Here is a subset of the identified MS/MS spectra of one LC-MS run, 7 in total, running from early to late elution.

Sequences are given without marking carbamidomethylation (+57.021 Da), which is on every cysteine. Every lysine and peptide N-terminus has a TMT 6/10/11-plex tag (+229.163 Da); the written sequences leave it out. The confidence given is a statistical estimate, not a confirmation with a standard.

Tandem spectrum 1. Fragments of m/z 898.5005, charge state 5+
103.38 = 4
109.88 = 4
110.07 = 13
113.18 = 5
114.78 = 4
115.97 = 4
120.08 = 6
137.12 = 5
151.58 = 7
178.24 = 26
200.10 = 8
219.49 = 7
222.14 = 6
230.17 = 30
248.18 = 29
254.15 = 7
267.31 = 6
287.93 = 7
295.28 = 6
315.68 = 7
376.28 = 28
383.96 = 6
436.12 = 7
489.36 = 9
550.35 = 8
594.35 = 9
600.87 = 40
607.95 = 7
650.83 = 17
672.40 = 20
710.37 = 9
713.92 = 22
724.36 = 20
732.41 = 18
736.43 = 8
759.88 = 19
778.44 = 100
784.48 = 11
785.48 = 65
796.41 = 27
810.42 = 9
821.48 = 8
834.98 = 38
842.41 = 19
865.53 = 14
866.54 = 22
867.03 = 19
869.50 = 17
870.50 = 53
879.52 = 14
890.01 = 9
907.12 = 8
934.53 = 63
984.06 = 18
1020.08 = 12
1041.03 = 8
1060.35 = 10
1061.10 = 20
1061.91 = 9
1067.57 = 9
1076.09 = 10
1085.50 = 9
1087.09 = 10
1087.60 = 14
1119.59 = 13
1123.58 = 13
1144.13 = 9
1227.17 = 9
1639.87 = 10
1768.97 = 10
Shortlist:
1. QSKPVTTPEEIAQVATISANGDKEIGNIISDAM(ox)K - strong
Formula: C183[13C]16H335N45[15N]4O64S
Monoisotopic mass: 4487.4604 Da
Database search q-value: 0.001
From protein: 60 kDa heat shock protein, mitochondrial (A0ABI7YC12)
Species: Felis catus
Residues the ladder does not order: Q1-T6, P8-E9, A15-I29, S30-D31, A32-M33
Fragment annotation:
* 778.44 = b10^2
* 934.53 = b13^2
* 870.50 = b12^2
* 600.87 = b7^2
* 834.98 = b11^2
* 230.17 = intact tag
* 376.28 = y1
* 796.41 = y5
* 713.92 = b9^2
* 1061.10 = b16-H2O^2
* 732.41 = y5-CH4SO
* 984.06 = b14^2
* 1119.59 = y8-NH3
* 594.35 = y3
* 200.10 = int. AQ
* 550.35 = b6^2

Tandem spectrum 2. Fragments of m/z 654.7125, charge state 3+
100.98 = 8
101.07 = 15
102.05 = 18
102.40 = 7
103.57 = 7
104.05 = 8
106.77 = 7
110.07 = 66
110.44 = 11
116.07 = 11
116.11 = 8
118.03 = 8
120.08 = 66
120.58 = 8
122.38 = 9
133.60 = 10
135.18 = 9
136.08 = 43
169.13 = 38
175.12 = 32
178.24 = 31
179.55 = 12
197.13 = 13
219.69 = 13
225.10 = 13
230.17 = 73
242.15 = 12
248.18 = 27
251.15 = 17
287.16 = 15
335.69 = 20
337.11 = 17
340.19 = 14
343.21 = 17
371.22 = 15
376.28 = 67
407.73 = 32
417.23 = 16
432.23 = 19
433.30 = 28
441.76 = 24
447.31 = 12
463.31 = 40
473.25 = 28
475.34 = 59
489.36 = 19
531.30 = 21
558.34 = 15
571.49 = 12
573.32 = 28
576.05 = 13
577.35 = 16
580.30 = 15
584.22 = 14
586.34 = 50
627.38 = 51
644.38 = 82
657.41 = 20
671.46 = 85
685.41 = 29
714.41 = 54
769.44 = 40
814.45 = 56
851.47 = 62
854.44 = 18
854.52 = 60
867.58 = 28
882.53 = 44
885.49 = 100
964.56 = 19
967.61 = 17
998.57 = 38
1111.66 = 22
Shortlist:
1. ENIVEAIIHSPELIR - very strong
Formula: C85[13C]4H149N22[15N]O26
Monoisotopic mass: 1961.1149 Da
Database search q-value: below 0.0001
From protein: Importin N-terminal domain-containing protein (IPO7, A0ABI7Y290)
Species: Felis catus
Residues the ladder does not order: E1-N2, P11-I14
Fragment annotation:
* 885.49 = b6
* 230.17 = intact tag
* 110.07 = imm(H)
* 851.47 = y7
* 814.45 = b5
* 714.41 = y6
* 627.38 = y5
* 586.34 = b3
* 998.57 = b7
* 175.12 = y1
* 685.41 = b4
* 473.25 = b2
* 1111.66 = b8
* 657.41 = a4
* 964.56 = y8
* 102.05 = imm(E)
* 417.23 = y7-H2O^2
* 558.34 = a3
* 340.19 = int. PEL

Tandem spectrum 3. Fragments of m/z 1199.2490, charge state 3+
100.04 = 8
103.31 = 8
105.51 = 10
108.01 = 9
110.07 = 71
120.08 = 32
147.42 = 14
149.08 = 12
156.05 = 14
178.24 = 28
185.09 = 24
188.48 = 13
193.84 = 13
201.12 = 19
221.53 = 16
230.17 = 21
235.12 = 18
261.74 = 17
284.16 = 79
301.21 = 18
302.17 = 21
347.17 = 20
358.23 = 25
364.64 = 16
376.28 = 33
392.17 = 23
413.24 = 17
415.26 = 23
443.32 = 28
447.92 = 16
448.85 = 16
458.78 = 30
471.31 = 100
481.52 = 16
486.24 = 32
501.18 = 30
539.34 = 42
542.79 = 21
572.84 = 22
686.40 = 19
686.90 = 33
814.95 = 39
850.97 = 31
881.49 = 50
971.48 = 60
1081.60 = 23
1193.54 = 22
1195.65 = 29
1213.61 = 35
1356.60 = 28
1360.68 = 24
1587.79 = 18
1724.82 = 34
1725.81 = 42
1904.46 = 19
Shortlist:
1. AGLPCQDLEFVQFHPTGIYGAGCLITEGCR - strong
Formula: C155[13C]4H244N41[15N]O47S3
Monoisotopic mass: 3594.7261 Da
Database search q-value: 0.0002
From protein: Succinate dehydrogenase [ubiquinone] flavoprotein subunit, mitochondrial (SDHA, A0ABI7VTC6)
Species: Felis catus
Residues the ladder does not order: P4-D7, L8-E9, V11-Q12, F13-H14, P15-I18, G20-E27, G28-R30
Fragment annotation:
* 471.31 = b3
* 110.07 = imm(H)
* 971.48 = b7
* 1725.81 = y16 iso1
* 1213.61 = b9
* 1724.82 = y16
* 120.08 = imm(F)
* 501.18 = int. PCQD
* 1356.60 = y12
* 443.32 = a3
* 358.23 = b2
* 1360.68 = b10
* 392.17 = y3
* 1193.54 = y11
* 230.17 = intact tag
* 301.21 = b1
* 1587.79 = b12

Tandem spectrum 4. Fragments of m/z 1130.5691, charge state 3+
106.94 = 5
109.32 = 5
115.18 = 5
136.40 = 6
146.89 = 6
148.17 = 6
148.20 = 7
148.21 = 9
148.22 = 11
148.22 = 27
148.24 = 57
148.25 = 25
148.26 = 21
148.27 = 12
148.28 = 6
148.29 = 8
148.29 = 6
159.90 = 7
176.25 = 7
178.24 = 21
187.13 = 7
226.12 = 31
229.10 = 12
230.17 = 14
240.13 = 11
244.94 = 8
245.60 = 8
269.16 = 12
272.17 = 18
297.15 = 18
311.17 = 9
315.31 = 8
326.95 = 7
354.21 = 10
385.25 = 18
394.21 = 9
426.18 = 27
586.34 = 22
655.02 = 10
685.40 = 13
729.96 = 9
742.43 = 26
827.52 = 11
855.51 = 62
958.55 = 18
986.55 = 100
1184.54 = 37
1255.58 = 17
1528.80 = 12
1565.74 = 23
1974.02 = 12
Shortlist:
1. IQDVGLMPMGGTVPGAAPAAAAPEEAEEDIPR - strong
Formula: C143[13C]4H238N37[15N]O49S2
Monoisotopic mass: 3388.6846 Da
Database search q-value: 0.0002
From protein: Large ribosomal subunit protein bL12 oligomerization domain-containing protein (MRPL12, A0ABI7ZN58)
Species: Felis catus
Residues the ladder does not order: I1-D3, P8-V13, P14-A17, P18-A21, P23-D29, P31-R32
Fragment annotation:
* 986.55 = b7
* 855.51 = b6
* 1184.54 = y10
* 226.12 = int. PGA
* 742.43 = b5
* 1565.74 = y15
* 586.34 = b3
* 958.55 = a7
* 385.25 = y3
* 297.15 = int. PGAA
* 272.17 = y2
* 1255.58 = y11
* 230.17 = intact tag
* 685.40 = b4
* 229.10 = int. MP
* 1528.80 = b13
* 240.13 = int. AAP
* 311.17 = int. AAPA
* 394.21 = int. PGAAP

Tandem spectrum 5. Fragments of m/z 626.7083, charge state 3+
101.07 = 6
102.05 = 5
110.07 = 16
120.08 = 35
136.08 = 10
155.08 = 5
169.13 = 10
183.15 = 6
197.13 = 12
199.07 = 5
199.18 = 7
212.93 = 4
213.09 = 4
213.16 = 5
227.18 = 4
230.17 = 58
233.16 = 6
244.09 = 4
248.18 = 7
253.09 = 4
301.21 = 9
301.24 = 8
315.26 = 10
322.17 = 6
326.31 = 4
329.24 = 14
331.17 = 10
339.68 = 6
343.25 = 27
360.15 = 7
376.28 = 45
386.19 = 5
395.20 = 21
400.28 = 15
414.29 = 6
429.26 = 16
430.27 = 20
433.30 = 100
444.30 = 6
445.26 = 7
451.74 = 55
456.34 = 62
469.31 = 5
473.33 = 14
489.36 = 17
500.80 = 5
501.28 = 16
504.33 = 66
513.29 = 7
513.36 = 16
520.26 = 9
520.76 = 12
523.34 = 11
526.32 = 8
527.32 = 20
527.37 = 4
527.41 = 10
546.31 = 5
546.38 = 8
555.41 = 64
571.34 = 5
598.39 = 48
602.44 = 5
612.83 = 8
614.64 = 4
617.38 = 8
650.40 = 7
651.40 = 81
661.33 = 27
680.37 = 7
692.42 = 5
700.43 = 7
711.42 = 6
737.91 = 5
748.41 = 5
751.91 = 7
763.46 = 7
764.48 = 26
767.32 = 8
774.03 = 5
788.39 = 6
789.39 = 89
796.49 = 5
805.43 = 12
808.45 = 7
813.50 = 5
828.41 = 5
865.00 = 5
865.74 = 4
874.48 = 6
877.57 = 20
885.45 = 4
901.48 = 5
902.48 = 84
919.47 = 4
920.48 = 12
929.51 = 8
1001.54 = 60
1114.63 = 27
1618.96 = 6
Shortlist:
1. SQTDQLVLIFAGK - very strong
Formula: C80[13C]8H146N18[15N]2O24
Monoisotopic mass: 1877.1028 Da
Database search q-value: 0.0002
From protein: Ubiquitin-like domain-containing protein (UBQLN2, A0ABI7W3R3)
Species: Felis catus
Residues the ladder does not order: S1-Q2
Fragment annotation:
* 433.30 = y2
* 789.39 = b5
* 902.48 = b6
* 651.40 = y4
* 504.33 = y3
* 1001.54 = b7
* 230.17 = intact tag
* 376.28 = y1
* 120.08 = imm(F)
* 661.33 = b4
* 1114.63 = b8
* 764.48 = y5
* 877.57 = y6
* 445.26 = b2
* 199.18 = int. LI-CO
* 874.48 = a6
* 101.07 = imm(Q)
* 213.16 = int. LV
* 546.31 = b3
* 885.45 = b6-NH3
* 244.09 = int. DQ
* 227.18 = int. LI

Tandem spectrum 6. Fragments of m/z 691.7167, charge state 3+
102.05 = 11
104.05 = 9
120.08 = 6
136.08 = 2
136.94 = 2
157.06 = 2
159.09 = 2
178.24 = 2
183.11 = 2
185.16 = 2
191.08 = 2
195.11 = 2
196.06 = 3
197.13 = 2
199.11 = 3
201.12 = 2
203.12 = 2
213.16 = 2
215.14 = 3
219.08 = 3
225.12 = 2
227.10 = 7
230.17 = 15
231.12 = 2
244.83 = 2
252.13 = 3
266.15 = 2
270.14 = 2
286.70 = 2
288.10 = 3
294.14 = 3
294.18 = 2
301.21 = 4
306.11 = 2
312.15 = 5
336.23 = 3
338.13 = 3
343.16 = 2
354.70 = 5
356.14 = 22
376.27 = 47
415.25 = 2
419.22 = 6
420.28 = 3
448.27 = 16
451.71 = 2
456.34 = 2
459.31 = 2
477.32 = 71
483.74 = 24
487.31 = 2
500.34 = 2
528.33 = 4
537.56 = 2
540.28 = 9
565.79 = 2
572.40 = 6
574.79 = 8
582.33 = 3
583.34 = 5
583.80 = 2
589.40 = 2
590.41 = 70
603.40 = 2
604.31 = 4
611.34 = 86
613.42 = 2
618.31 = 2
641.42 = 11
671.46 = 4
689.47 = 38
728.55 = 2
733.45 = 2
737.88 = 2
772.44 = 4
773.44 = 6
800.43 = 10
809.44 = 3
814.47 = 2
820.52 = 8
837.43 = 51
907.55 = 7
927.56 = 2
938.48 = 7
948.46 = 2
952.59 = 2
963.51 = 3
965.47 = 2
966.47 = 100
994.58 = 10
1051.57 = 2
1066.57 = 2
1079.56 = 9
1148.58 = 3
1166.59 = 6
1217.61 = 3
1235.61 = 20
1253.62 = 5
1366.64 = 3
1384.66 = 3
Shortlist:
1. AFYPEEISSMVLTK - very strong
Formula: C90[13C]8H155N17[15N]2O27S
Monoisotopic mass: 2072.1270 Da
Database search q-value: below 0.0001
Residues the ladder does not order: P4-E5
Fragment annotation:
* 966.47 = b6
* 611.34 = b3
* 477.32 = y2
* 590.41 = y3
* 837.43 = b5
* 376.27 = y1
* 689.47 = y4
* 356.14 = int. PEE
* 1235.61 = b9-H2O
* 448.27 = b2
* 230.17 = intact tag
* 102.05 = imm(E)
* 994.58 = y7
* 104.05 = imm(M)
* 1079.56 = b7
* 820.52 = y5
* 938.48 = a6
* 227.10 = int. PE
* 907.55 = y6
* 120.08 = imm(F)
* 1166.59 = b8
* 572.40 = y3-H2O
* 583.34 = a3
* 1253.62 = b9
* 301.21 = b1
* 671.46 = y4-H2O
* 809.44 = a5
* 288.10 = int. SSM-H2O
* 1384.66 = b10
* 219.08 = int. SM
* 199.11 = int. PE-CO
* 338.13 = int. PEE-H2O
* 1366.64 = b10-H2O
* 420.28 = a2
* 215.14 = int. LT
* 1148.58 = b8-H2O
* 336.23 = y4-H2O^2
* 183.11 = int. IS-H2O
* 136.08 = imm(Y)
* 201.12 = int. IS
* 948.46 = b6-H2O
* 197.13 = int. LT-H2O
* 191.08 = int. SM-CO
* 1051.57 = a7
* 203.12 = int. MV-CO
* 286.70 = y3-H2O^2
* 306.11 = int. SSM
* 185.16 = int. VL-CO
* 459.31 = y2-H2O
* 231.12 = int. MV
* 213.16 = int. VL

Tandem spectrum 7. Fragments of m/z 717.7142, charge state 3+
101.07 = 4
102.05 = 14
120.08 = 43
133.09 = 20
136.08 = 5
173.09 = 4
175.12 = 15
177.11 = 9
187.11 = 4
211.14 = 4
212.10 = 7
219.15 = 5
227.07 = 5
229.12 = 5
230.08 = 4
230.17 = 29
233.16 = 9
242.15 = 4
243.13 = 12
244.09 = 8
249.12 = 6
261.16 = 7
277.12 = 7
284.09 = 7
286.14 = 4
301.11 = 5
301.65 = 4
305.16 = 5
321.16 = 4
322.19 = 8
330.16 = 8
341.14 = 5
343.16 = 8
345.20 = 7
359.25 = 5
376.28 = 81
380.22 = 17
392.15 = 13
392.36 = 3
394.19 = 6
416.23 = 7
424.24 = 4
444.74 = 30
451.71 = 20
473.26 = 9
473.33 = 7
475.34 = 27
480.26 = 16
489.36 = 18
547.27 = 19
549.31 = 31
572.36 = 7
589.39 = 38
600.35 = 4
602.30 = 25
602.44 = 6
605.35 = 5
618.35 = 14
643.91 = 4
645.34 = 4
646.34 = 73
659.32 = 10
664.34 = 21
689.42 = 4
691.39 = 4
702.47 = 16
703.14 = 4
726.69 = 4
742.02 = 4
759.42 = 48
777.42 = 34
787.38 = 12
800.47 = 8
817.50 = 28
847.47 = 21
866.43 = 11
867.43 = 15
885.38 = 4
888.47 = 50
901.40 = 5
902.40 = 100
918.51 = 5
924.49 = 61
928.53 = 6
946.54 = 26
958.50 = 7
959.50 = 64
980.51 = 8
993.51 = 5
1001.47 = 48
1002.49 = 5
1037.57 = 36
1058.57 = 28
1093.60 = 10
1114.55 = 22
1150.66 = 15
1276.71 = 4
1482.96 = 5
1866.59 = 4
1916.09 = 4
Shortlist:
1. DQEGQDVLLFIDNIFR - very strong
Formula: C94[13C]4H152N23[15N]O30
Monoisotopic mass: 2150.1211 Da
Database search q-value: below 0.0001
Residues the ladder does not order: N13-I14
Fragment annotation:
* 902.40 = b6
* 924.49 = y7
* 1001.47 = b7
* 120.08 = imm(F)
* 1037.57 = y8
* 777.42 = y6
* 549.31 = y4
* 230.17 = intact tag
* 602.30 = b3
* 1114.55 = b8
* 664.34 = y5
* 175.12 = y1
* 1150.66 = y9
* 102.05 = imm(E)
* 787.38 = b5
* 659.32 = b4
* 473.26 = b2
* 233.16 = int. LF-CO
* 244.09 = int. QD
* 343.16 = int. QDV
* 322.19 = y2
* 345.20 = b1
* 261.16 = int. LF
* 301.11 = int. GQD
* 229.12 = int. ID
* 305.16 = y2-NH3
* 230.08 = int. DN
* 885.38 = b6-NH3
* 101.07 = imm(Q)
Apparently also in the isolation window: ADMVIEAVFEDLNVK/3 at m/z 717.73, with y1 376.28, b2 416.23, y2 475.34, b3 547.27, y3 589.39, b4 646.34, y4 702.47, b5 759.42, y5 817.50, b6 888.47, y6 946.54, b7 959.50, b8 1058.57, y7 1093.60

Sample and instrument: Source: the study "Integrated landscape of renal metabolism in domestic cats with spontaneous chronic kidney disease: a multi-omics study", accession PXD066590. Biological source: Felis catus. The sample: material: kidney cortex. The proteins were cleaved with trypsin. Acquisition was done on Orbitrap Fusion Lumos.